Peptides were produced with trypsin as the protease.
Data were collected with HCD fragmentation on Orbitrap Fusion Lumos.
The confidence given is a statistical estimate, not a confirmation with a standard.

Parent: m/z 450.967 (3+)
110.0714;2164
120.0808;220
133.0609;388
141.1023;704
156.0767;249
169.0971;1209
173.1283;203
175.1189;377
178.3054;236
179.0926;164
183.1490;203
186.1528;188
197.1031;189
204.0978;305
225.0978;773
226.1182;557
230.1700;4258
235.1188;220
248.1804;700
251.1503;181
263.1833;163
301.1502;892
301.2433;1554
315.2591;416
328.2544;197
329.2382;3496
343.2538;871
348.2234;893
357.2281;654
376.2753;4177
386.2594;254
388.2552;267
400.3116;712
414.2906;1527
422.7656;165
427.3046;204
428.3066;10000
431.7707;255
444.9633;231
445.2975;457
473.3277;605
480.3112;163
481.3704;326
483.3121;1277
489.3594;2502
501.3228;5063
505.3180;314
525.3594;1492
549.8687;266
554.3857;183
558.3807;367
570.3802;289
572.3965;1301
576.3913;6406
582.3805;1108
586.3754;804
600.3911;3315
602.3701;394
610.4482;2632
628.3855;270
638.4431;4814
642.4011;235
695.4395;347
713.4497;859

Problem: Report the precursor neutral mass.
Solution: 1349.879 Da, found by subtracting 1.00728 from the m/z and multiplying the difference by 3.

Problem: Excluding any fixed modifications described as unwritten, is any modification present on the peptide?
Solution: Yes. Present: a TMT 6/10/11-plex tag on the N-terminus and a TMT 6/10/11-plex tag on K8.

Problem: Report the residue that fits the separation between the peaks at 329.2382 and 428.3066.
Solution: It works out to 99.0684, which fits valine (V) (residue mass 99.0684).

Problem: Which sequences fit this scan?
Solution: [TMT6plex]-VVPLHSLK[TMT6plex]
Reliability: 0.99

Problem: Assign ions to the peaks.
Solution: immonium H (110.0714); HS-28 internal (197.1031); HS internal (225.0978); cleaved tag (230.1700); LH internal (251.1503); a1 (301.2433); b1 (329.2382); y4-18^2 (348.2234); y4^2 (357.2281); y1 (376.2753); b5^2 (388.2552); a2 (400.3116); b6-18^2 (422.7656); b2 (428.3066); b6^2 (431.7707); parent-18^3 (444.9633); y2 (489.3594); b3 (525.3594); y3-18 (558.3807); y3 (576.3913); a4 (610.4482); b4 (638.4431); y4-18 (695.4395); y4 (713.4497)

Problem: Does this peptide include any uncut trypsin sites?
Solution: None present.

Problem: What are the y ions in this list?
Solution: y1, y2, y3 and y4.

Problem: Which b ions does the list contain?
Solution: b1, b2, b3, b4, b5 and b6.

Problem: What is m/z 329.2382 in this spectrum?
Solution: m/z 329.2382 = b1; the first residue (V), charge 1+.